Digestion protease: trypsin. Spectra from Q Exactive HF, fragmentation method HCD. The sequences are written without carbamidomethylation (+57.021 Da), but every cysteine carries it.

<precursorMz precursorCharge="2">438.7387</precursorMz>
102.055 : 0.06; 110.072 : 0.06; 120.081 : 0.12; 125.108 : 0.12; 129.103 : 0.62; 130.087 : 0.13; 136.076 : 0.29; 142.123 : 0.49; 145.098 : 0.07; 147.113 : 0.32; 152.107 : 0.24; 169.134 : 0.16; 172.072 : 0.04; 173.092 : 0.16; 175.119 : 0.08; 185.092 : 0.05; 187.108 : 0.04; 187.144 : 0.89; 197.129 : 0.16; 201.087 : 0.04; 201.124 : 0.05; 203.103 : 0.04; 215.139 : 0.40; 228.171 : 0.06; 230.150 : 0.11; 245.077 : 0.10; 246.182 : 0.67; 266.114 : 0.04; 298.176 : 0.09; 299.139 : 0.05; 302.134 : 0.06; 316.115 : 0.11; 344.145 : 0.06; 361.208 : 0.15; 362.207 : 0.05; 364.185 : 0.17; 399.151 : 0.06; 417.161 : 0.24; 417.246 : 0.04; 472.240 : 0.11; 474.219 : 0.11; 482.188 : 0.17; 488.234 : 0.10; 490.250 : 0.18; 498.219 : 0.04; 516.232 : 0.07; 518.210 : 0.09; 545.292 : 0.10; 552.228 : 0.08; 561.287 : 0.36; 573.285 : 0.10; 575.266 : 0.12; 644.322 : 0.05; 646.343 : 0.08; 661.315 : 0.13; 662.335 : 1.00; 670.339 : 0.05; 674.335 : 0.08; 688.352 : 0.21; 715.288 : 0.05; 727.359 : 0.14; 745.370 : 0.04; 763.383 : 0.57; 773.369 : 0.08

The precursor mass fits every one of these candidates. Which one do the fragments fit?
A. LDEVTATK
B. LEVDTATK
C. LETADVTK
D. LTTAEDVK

Answer D: LTTAEDVK. How many b and y ions does each candidate match? 2 for A, 2 for B, 2 for C and 8 for D.

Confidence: 99%
Peak labels: 147.113 (y1) | 246.182 (y2) | 361.208 (y3) | 490.250 (y4) | 561.287 (y5) | 662.335 (y6) | 763.383 (y7) | 215.139 (b2) | 129.103 (y1-H2O) | 130.087 (y1-NH3) | 228.171 (y2-H2O) | 472.240 (y4-H2O) | 644.322 (y6-H2O) | 745.370 (y7-H2O) | 197.129 (b2-H2O) | 298.176 (b3-H2O) | 187.144 (a2) | 145.098 (internal-TA-CO) | 173.092 (internal-TA) | 185.092 (internal-TT-H2O) | 201.087 (internal-AE) | 203.103 (internal-TT) | 245.077 (internal-ED) | 302.134 (internal-TAE) | 316.115 (internal-AED) | 344.145 (internal-EDV) | 417.161 (internal-TAED) | 102.055 (Imm-E)